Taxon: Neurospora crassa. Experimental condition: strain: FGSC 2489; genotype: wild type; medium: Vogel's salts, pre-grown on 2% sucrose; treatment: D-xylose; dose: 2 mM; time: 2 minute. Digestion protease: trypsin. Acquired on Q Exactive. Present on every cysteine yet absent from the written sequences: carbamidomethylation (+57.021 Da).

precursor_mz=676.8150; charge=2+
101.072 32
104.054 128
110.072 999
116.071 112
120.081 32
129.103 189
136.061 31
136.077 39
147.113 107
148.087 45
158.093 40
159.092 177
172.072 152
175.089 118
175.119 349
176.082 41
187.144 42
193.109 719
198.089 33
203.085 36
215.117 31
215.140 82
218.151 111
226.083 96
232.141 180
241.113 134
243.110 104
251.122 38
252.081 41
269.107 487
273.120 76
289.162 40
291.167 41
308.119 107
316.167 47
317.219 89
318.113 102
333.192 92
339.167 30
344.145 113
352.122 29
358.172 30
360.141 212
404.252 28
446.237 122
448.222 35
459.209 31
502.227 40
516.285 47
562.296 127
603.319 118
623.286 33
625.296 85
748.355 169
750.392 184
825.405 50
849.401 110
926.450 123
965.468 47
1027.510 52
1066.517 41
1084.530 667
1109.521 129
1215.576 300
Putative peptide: HMGTTSISYAER 99%
Elemental formula: C56H89N17O20S; Intensity explained: 44%; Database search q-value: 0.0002; Taxon: Neurospora crassa
Explained peaks: imm. H = 110.072, y10 = 1084.530, b2 = 269.107, y1 = 175.119, y11 = 1215.576, a2 = 241.113, imm. M = 104.054, y8 = 926.450, b3-H2O = 308.119, y5 = 625.296, y9 = 1027.510, y7 = 825.405, y10-H2O = 1066.517, y1-NH3 = 158.093, imm. Y = 136.077, y3-NH3 = 358.172